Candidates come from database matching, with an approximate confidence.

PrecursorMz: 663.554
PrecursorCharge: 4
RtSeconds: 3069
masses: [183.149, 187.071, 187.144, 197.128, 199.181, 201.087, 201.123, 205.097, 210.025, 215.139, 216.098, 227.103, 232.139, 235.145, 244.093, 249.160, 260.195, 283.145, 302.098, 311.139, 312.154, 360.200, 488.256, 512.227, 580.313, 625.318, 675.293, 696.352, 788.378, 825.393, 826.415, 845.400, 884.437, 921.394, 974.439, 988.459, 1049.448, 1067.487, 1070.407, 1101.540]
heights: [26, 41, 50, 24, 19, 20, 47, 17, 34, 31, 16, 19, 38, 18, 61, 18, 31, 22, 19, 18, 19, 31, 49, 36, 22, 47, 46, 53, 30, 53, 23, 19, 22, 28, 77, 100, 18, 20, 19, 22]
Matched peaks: 232.139 [y_2], 360.200 [y_3], 488.256 [y_4], 625.318 [y_5], 696.352 [y_6], 825.393 [y_7], 988.459 [y_8], 1101.540 [y_9], 512.227 [b_4], 675.293 [b_5], 788.378 [b_6], 845.400 [b_7], 974.439 [b_8], 187.071 [internal GE], 201.087 [internal EA], 205.097 [internal FG], 216.098 [internal DQ-CO], 244.093 [internal DQ], 302.098 [internal GED]
What it could be:
* TC[Carbamidomethyl]LHYLGEFGEDQIYEAHQQGR (99%)
Molecular formula: C115H167N33O38S
Monoisotopic mass: 2650.1870 Da
Share of listed intensity explained: 59%
Bond coverage: 13 of 21
Protein match: Marginal zone B- and B1-cell-specific protein (MZB1, Q8WU39)
Location: 142-163
Taxon: Homo sapiens
Precursor neutral mass: 2650.187 Da
Order taken from the database: T1-H4, F9-Q13, G21-R22

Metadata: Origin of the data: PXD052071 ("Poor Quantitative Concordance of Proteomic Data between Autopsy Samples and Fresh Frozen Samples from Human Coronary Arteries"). In terms of species, the sample is from Homo sapiens. Experimental condition: material: left anterior descending coronary artery, proximal segment. Proteins were cut into peptides with trypsin. Mass spectrometer: Q Exactive HF. Fragmentation method: HCD.